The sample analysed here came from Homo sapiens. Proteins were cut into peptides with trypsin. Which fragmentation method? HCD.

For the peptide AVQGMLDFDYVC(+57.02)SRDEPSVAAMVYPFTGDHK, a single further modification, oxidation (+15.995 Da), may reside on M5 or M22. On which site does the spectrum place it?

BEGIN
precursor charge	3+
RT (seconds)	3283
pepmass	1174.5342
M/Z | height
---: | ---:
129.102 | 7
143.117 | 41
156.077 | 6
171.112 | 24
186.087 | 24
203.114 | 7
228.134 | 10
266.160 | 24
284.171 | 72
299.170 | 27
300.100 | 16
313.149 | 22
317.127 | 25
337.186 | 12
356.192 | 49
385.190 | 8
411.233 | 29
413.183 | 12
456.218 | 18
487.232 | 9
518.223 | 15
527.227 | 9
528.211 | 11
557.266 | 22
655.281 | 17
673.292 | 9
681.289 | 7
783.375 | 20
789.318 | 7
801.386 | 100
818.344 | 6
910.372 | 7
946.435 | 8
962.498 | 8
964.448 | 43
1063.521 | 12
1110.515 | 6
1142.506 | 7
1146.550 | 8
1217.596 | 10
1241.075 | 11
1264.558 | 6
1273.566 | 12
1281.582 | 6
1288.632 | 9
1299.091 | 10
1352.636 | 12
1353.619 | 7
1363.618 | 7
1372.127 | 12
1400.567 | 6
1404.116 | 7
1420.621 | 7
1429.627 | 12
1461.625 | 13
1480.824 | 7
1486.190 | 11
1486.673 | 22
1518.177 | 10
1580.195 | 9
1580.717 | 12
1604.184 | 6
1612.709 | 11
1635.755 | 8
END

The residue carrying it is M22: AVQGMLDFDYVC(+57.02)SRDEPSVAAM(+15.99)VYPFTGDHK. A fit to y12 at 1352.636, y25^2 at 1461.625 and y26^2 at 1518.177 is obtained with M22 and not with M5.

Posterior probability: 99%
Peaks accounted for:
129.102,y1-H2O
143.117,a2
171.112,b2
186.087,internal-QG
228.134,internal-VQ
266.160,y2-H2O
284.171,y2
299.170,b3
317.127,internal-QGM
356.192,b4
456.218,y4
487.232,b5
518.223,internal-PFTGD
557.266,y5
655.281,internal-PFTGDH
783.375,y7-H2O
801.386,y7
946.435,y8-H2O
964.448,y8
1063.521,y9
1146.550,y10-CH4SO
1217.596,y11-CH4SO
1264.558,y11-NH3
1281.582,y11
1288.632,y12-CH4SO
1352.636,y12
1372.127,y24-CH4SO^2
1404.116,y24^2
1429.627,y25-CH4SO^2
1461.625,y25^2
1518.177,y26^2